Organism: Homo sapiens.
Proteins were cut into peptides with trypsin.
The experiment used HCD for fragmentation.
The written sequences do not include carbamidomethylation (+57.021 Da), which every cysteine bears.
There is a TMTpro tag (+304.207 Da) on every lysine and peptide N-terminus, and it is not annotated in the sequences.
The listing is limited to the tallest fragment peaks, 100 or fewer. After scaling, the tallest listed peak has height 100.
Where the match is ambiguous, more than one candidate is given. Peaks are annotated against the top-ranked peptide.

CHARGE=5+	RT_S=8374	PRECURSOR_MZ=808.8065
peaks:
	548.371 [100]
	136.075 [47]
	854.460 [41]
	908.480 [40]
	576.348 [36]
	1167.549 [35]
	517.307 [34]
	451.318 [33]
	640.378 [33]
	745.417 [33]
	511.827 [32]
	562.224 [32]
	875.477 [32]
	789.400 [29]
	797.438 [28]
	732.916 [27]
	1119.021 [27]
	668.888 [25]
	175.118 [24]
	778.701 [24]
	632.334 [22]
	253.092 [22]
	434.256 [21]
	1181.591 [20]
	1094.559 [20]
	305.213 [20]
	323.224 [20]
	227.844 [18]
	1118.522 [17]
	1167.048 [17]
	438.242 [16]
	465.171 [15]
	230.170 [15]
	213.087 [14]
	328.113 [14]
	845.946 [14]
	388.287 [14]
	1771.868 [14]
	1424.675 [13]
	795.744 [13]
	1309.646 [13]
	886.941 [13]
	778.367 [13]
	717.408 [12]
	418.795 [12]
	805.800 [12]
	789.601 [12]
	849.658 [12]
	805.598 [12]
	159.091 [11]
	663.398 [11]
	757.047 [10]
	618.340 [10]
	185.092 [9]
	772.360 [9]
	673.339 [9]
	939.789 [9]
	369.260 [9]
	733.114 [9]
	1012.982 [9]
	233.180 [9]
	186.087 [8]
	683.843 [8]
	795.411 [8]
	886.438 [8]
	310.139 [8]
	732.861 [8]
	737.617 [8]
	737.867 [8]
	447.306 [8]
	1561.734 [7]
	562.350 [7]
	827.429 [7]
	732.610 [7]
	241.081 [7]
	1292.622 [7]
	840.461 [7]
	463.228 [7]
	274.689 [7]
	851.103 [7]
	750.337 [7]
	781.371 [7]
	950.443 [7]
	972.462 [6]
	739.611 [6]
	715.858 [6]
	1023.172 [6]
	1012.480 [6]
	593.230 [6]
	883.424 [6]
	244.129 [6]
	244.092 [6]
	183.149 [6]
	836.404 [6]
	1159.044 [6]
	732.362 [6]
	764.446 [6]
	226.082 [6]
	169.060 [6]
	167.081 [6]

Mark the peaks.
175.12	y1
517.31	y4
632.33	y5
745.42	y6
908.48	y7
1094.56	y8
1181.59	y9
1309.65	y10
1424.68	y11
1561.73	y12
781.37	y12++
1771.87	y14
886.44	y14++
1012.48	y16++
1118.52	y18++
1167.05	y19++
778.37	y19+++
369.26	b1++
418.80	b2++
447.31	b3++
511.83	b4++
576.35	b5++
640.38	b6++
668.89	b7++
732.92	b8++
797.44	b9++
854.46	b10++
757.05	b15+++
789.40	b16+++
1292.62	y10-NH3
772.36	y12-H2O++
845.95	b10-NH3++
185.09	internal PD-CO
186.09	internal QG
213.09	internal PD
226.08	internal EN-H2O
244.09	internal EN
253.09	internal DH
310.14	internal PPD
463.23	internal HDPI
465.17	internal PDHD
562.22	internal PPDHD
136.08	imm Y
159.09	imm W
305.21	intact tag
778.70	y19+++ isotope
886.94	y14++ isotope
1012.98	y16++ isotope
1119.02	y18++ isotope
1167.55	y19++ isotope

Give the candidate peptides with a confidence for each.
1) KVGEEQGQENPPDHDPIHDQSWYLDQTLR | 0.99